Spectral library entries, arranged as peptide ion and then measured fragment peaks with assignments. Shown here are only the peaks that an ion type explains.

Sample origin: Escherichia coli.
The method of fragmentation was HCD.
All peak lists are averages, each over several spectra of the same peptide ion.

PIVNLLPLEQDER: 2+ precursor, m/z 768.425
175.119 = 155 "y1"
183.149 = 560 "a2"
185.165 = 143 "internal-IV-CO"
199.181 = 92 "internal-LL-CO"
213.160 = 111 "internal-IV"
214.119 = 110 "internal-VN"
227.176 = 80 "internal-LL"
228.134 = 52 "internal-NL"
304.162 = 235 "y2"
310.213 = 163 "b3"
341.220 = 55 "internal-NLL"
407.228 = 70 "b4-NH3"
424.257 = 191 "b4"
509.345 = 101 "a5"
520.315 = 69 "b5-NH3"
537.341 = 183 "b5"
547.248 = 64 "y4"
886.427 = 999 "y7"
999.511 = 333 "y8"
1112.597 = 108 "y9"
1226.638 = 244 "y10"
1325.710 = 223 "y11"
Confidence: 99%

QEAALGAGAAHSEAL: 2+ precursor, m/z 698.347
101.071 = 289 "a1"
110.071 = 462 "H immonium"
201.087 = 350 "internal-EA"
230.113 = 281 "a2"
240.097 = 163 "b2-H2O"
241.081 = 193 "b2-NH3"
258.108 = 476 "b2"
311.135 = 200 "b3-H2O"
312.119 = 999 "b3-NH3"
314.171 = 166 "y3-H2O"
329.144 = 381 "b3"
382.173 = 365 "b4-H2O"
383.155 = 678 "b4-NH3"
400.183 = 186 "b4"
480.233 = 179 "b11-H2O++"
553.253 = 184 "b6-NH3"
556.273 = 476 "y5"
588.278 = 304 "b13-H2O++"
623.791 = 190 "b14-H2O++"
627.304 = 180 "y6"
689.343 = 335 "parent-H2O++"
755.364 = 216 "y8"
822.406 = 271 "b10-H2O"
883.425 = 847 "y10"
996.509 = 395 "y11"
1138.578 = 241 "y13"
Confidence: 99%

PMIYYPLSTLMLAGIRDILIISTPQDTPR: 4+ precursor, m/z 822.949
229.101 = 302 "b2"
342.186 = 279 "b3"
357.183 = 312 "y6++"
373.220 = 192 "y3"
477.253 = 93 "a4"
488.248 = 85 "y4"
505.250 = 204 "b4"
616.308 = 80 "y5"
668.310 = 304 "b5"
713.360 = 999 "y6"
814.408 = 220 "y7"
898.011 = 93 "y16++"
901.440 = 668 "y8"
933.523 = 564 "y17++"
968.511 = 126 "b17++"
990.071 = 75 "y18++"
1014.524 = 274 "y9"
1025.052 = 96 "b18++"
1025.553 = 144 "b18++ iso1"
1048.519 = 69 "b9-H2O"
1055.592 = 89 "y19++"
1127.611 = 86 "y10"
Confidence: 99%